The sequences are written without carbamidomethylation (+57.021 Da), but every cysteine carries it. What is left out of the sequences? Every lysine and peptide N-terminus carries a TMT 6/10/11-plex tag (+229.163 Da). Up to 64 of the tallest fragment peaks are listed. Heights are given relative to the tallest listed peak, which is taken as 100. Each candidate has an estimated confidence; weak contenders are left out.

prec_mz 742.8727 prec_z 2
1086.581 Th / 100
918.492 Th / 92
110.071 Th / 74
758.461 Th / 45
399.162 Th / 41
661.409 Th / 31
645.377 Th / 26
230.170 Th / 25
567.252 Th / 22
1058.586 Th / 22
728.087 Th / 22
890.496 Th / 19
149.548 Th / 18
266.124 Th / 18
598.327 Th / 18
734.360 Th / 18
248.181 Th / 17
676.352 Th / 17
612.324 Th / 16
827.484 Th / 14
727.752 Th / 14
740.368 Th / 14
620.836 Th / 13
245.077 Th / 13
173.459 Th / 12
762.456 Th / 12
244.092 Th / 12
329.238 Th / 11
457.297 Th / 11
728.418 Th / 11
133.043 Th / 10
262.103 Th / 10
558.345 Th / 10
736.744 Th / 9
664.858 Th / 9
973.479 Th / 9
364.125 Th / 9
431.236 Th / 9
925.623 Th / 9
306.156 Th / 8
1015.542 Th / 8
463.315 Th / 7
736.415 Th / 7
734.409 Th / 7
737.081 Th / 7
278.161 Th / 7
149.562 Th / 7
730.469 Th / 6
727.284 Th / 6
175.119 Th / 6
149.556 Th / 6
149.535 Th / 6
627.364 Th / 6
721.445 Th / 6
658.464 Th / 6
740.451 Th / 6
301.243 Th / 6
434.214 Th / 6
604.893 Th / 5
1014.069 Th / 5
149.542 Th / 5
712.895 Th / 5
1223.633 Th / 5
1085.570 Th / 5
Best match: VQTSLCPAHQD
Confidence in the match: very high
Other candidates: none
Theoretical neutral mass: 1483.7292 Da | Mass error: +1.1 ppm | Bond coverage: 10 of 10 | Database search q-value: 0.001 | Species: Homo sapiens | Neutral mass: 1483.731 Da | Termini: one end was not made by the enzyme | Order not fixed by the main ion series: none
Peaks accounted for:
ion	m/z
b8	1086.581
b6	918.492
immonium H	110.071
b5	758.461
y3	399.162
b4	645.377
intact tag	230.170
y5	567.252
a8	1058.586
a6	890.496
internal HQ	266.124
parent-NH3++	734.360
b10++	676.352
b9++	612.324
y2-NH3	245.077
y2-H2O	244.092
b1	329.238
b2	457.297
immonium C(cam)	133.043
y2	262.103
b3	558.345
internal PAH	306.156
b7	1015.542
a5	730.469
y6	727.284
b4-H2O	627.364
b5-H2O	740.451
a1	301.243
internal PAHQ	434.214
b9	1223.633

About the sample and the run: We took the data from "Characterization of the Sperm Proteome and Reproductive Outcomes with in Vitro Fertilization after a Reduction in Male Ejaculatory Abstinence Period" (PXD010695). The specimen is from Homo sapiens. Sample conditions: material: sperm from semen; clinical group: normal. Proteins were cut into peptides with trypsin. Data were collected with HCD fragmentation on Orbitrap Fusion.